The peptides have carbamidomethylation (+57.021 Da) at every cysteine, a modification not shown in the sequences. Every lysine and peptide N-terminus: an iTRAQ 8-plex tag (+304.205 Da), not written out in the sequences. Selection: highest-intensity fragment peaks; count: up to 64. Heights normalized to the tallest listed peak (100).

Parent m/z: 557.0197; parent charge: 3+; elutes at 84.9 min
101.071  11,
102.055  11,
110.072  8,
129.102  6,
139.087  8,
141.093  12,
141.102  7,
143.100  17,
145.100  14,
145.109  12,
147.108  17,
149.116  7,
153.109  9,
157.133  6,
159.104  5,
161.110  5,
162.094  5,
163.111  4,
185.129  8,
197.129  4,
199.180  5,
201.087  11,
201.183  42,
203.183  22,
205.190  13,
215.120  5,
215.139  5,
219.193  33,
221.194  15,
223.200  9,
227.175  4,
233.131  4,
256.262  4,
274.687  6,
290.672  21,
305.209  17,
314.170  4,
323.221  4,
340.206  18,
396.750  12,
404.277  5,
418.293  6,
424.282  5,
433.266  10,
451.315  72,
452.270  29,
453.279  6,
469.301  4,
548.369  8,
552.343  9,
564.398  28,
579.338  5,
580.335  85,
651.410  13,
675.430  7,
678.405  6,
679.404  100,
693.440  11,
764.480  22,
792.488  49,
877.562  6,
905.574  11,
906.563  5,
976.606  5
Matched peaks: imm Q 101.071; imm E 102.055; int(LA-CO) 157.133; int(LA) 185.129; int(LL-CO) 199.180; int(AE) 201.087; int(LL) 227.175; whole tag 305.209; int(LAE) 314.170; a1 424.282; y1 451.315; a2 552.343; y2 564.398; b2 580.335; a3 651.410; y3-H2O 675.430; b3 679.404; y3 693.440; y4 764.480; b4 792.488; y5 877.562; b5 905.574; b6 976.606
Peptide call: FQVLLAELK
Match confidence: 0.99
Mods: only the fixed ones
Elemental formula: C65[13C]14H133N17[15N]2O19
Calculated mass: 1668.0436 Da
Precursor mass error: -3.8 ppm
Backbone bonds with an ion: 7 of 8
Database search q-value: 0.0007
Source protein: COMM domain-containing protein 4 (COMMD4, Q9H0A8)
Position in protein: 181-189
Observed mass: 1668.037 Da
Stretches of unproven order: F1-Q2

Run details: organism=Homo sapiens. The sample: material: uterosacral ligament connective tissue. Cleavage enzyme: trypsin. MS/MS acquired on Q Exactive.